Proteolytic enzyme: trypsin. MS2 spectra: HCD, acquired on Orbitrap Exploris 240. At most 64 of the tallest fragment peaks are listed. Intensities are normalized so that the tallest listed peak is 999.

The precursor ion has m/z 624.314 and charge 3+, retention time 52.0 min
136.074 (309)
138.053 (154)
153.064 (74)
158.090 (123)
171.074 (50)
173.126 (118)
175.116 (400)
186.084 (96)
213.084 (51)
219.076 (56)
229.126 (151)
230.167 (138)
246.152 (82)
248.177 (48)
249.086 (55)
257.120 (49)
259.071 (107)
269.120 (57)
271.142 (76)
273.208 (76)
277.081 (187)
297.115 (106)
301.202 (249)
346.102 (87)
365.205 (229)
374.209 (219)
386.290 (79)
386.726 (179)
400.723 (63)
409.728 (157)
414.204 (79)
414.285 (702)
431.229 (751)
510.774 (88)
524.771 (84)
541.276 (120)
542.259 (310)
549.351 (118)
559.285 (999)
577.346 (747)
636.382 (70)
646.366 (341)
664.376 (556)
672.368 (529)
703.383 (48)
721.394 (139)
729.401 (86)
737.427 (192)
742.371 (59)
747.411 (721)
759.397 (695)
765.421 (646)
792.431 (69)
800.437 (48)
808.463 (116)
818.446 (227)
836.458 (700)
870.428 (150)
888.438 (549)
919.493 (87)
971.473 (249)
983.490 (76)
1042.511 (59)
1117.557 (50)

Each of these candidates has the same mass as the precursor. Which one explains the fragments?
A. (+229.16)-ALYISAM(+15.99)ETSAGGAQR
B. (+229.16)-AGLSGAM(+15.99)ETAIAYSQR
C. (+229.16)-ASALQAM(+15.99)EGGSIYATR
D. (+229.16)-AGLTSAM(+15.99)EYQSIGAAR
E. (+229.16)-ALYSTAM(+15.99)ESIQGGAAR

E ((+229.16)-ALYSTAM(+15.99)ESIQGGAAR).

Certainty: 99%
Annotated peaks:
| m/z | ion |
|---|---|
| 136.074 | Imm-Y |
| 158.090 | y1-NH3 |
| 175.116 | y1 |
| 186.084 | int. QG |
| 219.076 | int. AM(+15.99) |
| 229.126 | y2-NH3 |
| 230.167 | tag ion |
| 246.152 | y2 |
| 249.086 | int. M(+15.99)E-CO |
| 257.120 | int. GGAA |
| 259.071 | int. M(+15.99)E-H2O |
| 273.208 | a1 |
| 277.081 | int. M(+15.99)E |
| 301.202 | b1 |
| 374.209 | y4 |
| 386.290 | a2 |
| 414.204 | y5-NH3 |
| 414.285 | b2 |
| 431.229 | y5 |
| 542.259 | y6-NH3 |
| 549.351 | a3 |
| 559.285 | y6 |
| 577.346 | b3 |
| 636.382 | a4 |
| 646.366 | b4-H2O |
| 664.376 | b4 |
| 672.368 | y7 |
| 737.427 | a5 |
| 742.371 | y8-NH3 |
| 747.411 | b5-H2O |
| 759.397 | y8 |
| 765.421 | b5 |
| 808.463 | a6 |
| 818.446 | b6-H2O |
| 836.458 | b6 |
| 870.428 | y9-H2O |
| 888.438 | y9 |
| 919.493 | b7-CH4SO |
| 971.473 | y10-CH4SO |
| 983.490 | b7 |
| 1042.511 | y11-CH4SO |